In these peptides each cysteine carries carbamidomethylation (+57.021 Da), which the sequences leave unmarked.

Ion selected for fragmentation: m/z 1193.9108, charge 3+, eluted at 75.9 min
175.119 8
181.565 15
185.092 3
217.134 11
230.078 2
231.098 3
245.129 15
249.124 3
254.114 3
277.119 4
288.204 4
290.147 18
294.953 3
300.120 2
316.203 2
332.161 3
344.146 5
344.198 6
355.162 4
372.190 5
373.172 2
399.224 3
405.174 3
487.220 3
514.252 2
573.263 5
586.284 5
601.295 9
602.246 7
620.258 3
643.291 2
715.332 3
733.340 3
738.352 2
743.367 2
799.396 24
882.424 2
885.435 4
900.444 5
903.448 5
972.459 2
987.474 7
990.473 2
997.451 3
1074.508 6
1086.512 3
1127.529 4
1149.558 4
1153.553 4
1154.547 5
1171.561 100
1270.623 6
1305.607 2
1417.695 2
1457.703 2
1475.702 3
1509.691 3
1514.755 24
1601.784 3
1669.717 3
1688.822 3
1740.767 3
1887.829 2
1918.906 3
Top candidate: EFLDDLK[+42.0106]SNSNK[+42.0106]SVTESSPFVPSSTPTPVDDR - fairly high
Modifications: acetylation on K7 and acetylation on K12; Theoretical neutral mass: 3578.6900 Da; Matched intensity: 83%; Cleavages seen: 22 of 31; Source protein: Actin cytoskeleton-regulatory complex protein PAN1 (PAN1, P32521); Residues: 969-1000; Neutral mass: 3578.711 Da; Order not fixed by the main ion series: E1-F2, L3-D5, N9-N11, S13-V14, T15-E16, P26-T27, P28-V29
Fragment matches:
y1	175.119
y2	290.147
y3	405.174
y5	601.295
y7	799.396
y8	900.444
y9	987.474
y10	1074.508
y11	1171.561
y11^2	586.284
y12	1270.623
y13	1417.695
y14	1514.755
y15	1601.784
y16	1688.822
y18	1918.906
b2	277.119
b5	620.258
b6	733.340
b7	903.448
b8	990.473
b11	1305.607
b12	1475.702
b12^2	738.352
y11-H2O	1153.553
b3-H2O	372.190
b4-H2O	487.220
b5-H2O	602.246
b6-H2O	715.332
b7-H2O	885.435
b9-H2O	1086.512
b12-H2O	1457.703
a2	249.124
int(SP)	185.092
int(PF-CO)	217.134
int(TE)	231.098
int(PF)	245.129
int(SPF)	332.161
int(LDD)	344.146
int(PFV)	344.198
int(PSST)	373.172
int(DLK[+42.0106])	399.224
int(DDLK[+42.0106])	514.252
y11-H2O+i	1154.547

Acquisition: The sample derives from Saccharomyces cerevisiae. Bead-beating lysis, reduction/alkylation, LysC digestion (or Sulfo-NHS acetylation plus trypsin for Lys variants), C18 stage-tip desalting; C18 nanoLC 95-min gradient, Orbitrap Eclipse data-dependent HCD MS/MS. Experimental condition: material: cells; medium: medium lacking leucine and uracil. The sample was digested using trypsin. The spectra come from Orbitrap Eclipse, and fragmentation was by HCD.